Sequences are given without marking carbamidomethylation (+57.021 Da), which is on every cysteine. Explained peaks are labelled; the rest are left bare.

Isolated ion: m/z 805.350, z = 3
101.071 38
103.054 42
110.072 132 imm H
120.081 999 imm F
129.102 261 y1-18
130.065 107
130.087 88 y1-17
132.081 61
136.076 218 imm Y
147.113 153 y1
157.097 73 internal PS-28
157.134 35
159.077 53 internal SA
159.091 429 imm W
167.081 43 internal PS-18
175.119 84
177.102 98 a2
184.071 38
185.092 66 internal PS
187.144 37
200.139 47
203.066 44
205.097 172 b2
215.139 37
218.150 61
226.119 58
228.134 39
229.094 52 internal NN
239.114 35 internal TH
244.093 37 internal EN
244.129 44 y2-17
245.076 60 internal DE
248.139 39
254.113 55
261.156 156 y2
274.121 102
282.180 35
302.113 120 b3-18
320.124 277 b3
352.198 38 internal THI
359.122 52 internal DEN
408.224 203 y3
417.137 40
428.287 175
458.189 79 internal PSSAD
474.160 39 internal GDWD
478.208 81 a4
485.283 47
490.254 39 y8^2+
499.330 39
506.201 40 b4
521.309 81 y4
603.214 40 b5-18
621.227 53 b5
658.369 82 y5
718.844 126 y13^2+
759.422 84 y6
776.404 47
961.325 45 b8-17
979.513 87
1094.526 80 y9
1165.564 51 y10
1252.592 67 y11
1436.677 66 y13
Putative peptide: FGDWDENNPSSADGYTHIFNK
Assignment confidence: 0.99
Molecular formula: C107H144N28O37
Explained intensity: 78%
Backbone bonds with an ion: 15 of 20
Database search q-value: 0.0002
Neutral mass: 2413.028 Da
Order not fixed by the main ion series: F1-G2, E6-N8, P9-S10, G14-Y15

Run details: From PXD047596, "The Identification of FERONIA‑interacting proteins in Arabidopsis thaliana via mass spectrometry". Organism: Arabidopsis thaliana. Immunoprecipitated proteins on beads denatured in GdmCl, filter-aided trypsin digestion, C18 StageTip desalting; nanoLC C18 90 min gradient, Orbitrap data-dependent top-20 HCD MS/MS. Protease: trypsin. Fragment spectra were generated by HCD and measured on Q Exactive HF-X.